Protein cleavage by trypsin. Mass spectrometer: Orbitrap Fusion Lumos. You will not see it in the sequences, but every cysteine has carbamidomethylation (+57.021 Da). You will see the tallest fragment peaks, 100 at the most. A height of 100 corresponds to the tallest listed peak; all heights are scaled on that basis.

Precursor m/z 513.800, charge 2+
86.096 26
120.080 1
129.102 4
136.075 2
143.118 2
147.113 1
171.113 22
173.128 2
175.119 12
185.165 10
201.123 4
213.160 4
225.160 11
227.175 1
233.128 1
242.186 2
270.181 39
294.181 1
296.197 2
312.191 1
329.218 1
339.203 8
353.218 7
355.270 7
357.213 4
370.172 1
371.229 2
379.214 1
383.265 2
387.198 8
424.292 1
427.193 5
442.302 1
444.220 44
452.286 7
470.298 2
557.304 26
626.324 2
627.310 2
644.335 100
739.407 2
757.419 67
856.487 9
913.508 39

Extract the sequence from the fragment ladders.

The precursor ion (m/z 513.800, charge 2+) has a neutral mass of 1025.585 Da.

The y ladder begins at 19.018 (water plus a proton) and is read from the C-terminus:
y1 175.119: +156.101 = R
y3 387.198: +212.079 = a gap consistent with D + P
y4 444.220: +57.022 = G
y5 557.304: +113.084 = L/I
y6 644.335: +87.031 = S
y7 757.419: +113.084 = L/I
y8 856.487: +99.068 = V
y9 913.508: +57.021 = G
MH+ minus the last y ion: 113.08 = L/I

b series, reading in from the N-terminus, initial value a proton (1.007):
b2 171.113: +170.106 = a gap consistent with A + V, or G + L/I
b3 270.181: +99.068 = V
b4 383.265: +113.084 = L/I
b5 470.298: +87.033 = S

So far the sequence reads LGVLSLG[gap 212.079]R, with masses in place of the unread parts. Each L may be isoleucine.

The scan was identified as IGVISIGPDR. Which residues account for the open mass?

Gap 212.079 -> PD (212.080)
Whole peptide: calculated 1025.587 Da, measured 1025.585.

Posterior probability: 0.99
Peak annotations:
- 86.10: imm. L/I
- 143.12: a2
- 171.11: b2
- 173.13: int IS-CO
- 175.12: y1
- 185.17: int VI-CO
- 201.12: int IS
- 213.16: int VI
- 242.19: a3
- 270.18: b3
- 355.27: a4
- 357.21: int GVIS
- 370.17: y3-NH3
- 371.23: int ISIG
- 379.21: y7²⁺
- 383.27: b4
- 387.20: y3
- 427.19: y4-NH3
- 442.30: a5
- 444.22: y4
- 452.29: b5-H2O
- 470.30: b5
- 557.30: y5
- 626.32: y6-H2O
- 627.31: y6-NH3
- 644.34: y6
- 739.41: y7-H2O
- 757.42: y7
- 856.49: y8
- 913.51: y9